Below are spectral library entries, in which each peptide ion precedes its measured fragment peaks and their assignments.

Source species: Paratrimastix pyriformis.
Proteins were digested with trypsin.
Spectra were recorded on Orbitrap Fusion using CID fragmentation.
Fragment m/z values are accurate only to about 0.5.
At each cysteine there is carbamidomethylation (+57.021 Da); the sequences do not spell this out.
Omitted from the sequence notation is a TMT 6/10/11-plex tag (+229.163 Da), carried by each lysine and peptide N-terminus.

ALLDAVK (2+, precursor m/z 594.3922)
188.28 [13]
230.27 [173]
273.31 [65] "a1"
300.22 [10]
301.26 [203] "b1"
302.24 [12]
356.24 [12]
359.38 [15]
372.56 [22]
375.29 [12]
376.36 [305] "y1"
377.31 [13] "y1 iso1"
386.40 [54] "a2"
388.32 [10]
406.21 [10]
413.27 [11]
414.30 [261] "b2"
415.35 [42] "b2 iso1"
423.28 [14]
448.31 [10]
462.65 [30]
463.30 [14]
471.51 [15]
472.47 [12]
475.37 [122] "y2"
476.35 [12] "y2 iso1"
489.40 [18]
499.34 [41] "a3"
505.38 [14]
514.48 [14]
515.58 [42]
517.12 [35]
526.60 [12]
527.39 [252] "b3"
528.46 [46]
544.31 [12]
545.21 [34]
546.28 [983] "y3"
547.25 [61] "y3 iso1"
548.25 [10]
549.79 [29]
570.30 [14]
571.28 [22]
572.95 [41]
580.67 [11]
581.96 [12]
582.78 [25]
585.48 [157] "p-H2O(2+)"
588.62 [29]
611.22 [12]
617.53 [15]
627.72 [10]
641.71 [18]
642.36 [1000] "b4"
643.31 [76]
644.26 [19]
650.45 [20]
660.52 [18]
661.36 [294] "y4"
662.40 [17] "y4 iso1"
666.98 [14]
676.99 [29]
696.63 [22]
713.49 [164] "b5"
725.28 [21]
726.44 [16]
774.50 [266] "y5"
775.82 [13]
784.41 [34]
803.75 [10]
812.49 [194] "b6"
813.60 [20] "b6 iso1"
830.44 [28]
887.58 [236] "y6"
958.64 [109]
1012.67 [26]
1015.75 [13]
1029.67 [226]
1030.75 [325]
1031.93 [24]
1032.72 [81]
1033.66 [137]
Chance of being right: 99%